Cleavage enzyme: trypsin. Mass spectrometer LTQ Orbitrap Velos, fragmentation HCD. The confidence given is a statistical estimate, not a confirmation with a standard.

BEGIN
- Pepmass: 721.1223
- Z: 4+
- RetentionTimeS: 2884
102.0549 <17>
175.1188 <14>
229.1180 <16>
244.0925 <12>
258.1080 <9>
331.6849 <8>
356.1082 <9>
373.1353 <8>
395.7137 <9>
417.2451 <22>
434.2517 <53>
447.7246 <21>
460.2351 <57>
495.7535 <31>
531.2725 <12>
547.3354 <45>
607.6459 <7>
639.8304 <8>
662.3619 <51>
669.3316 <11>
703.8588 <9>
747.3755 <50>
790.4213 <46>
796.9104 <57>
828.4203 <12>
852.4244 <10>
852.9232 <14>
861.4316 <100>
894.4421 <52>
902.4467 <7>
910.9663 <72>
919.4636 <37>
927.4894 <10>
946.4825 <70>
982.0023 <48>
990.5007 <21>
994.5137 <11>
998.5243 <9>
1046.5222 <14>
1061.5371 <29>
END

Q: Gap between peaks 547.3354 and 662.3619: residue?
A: Observed difference: 115.0265. Matching residue: aspartate (D). Residue mass: 115.0269.

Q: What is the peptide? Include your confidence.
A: (+304.21)-EIDQEAAVEVSQLRDPQHDLER
How sure: 99%

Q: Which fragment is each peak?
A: 861.4316 -> y_14(2+); 910.9663 -> y_15(2+); 946.4825 -> y_16(2+); 796.9104 -> y_13(2+); 434.2517 -> b_1; 894.4421 -> y_7; 662.3619 -> b_3; 747.3755 -> y_12(2+); 982.0023 -> y_17(2+); 790.4213 -> b_4; 547.3354 -> b_2; 919.4636 -> b_5; 1061.5371 -> b_7; 417.2451 -> y_3; 990.5007 -> b_6; 447.7246 -> y_7(2+); 102.0549 -> E immonium; 229.1180 -> int. ID; 852.9232 -> y_14-17(2+); 1046.5222 -> y_18(2+); 175.1188 -> y_1; 244.0925 -> int. DQ; 994.5137 -> b_15(2+); 669.3316 -> y_5; 852.4244 -> y_14-18(2+); 258.1080 -> int. QE; 703.8588 -> y_11(2+); 639.8304 -> y_10(2+); 373.1353 -> int. DQE; 902.4467 -> b_5-17; 607.6459 -> y_15(3+)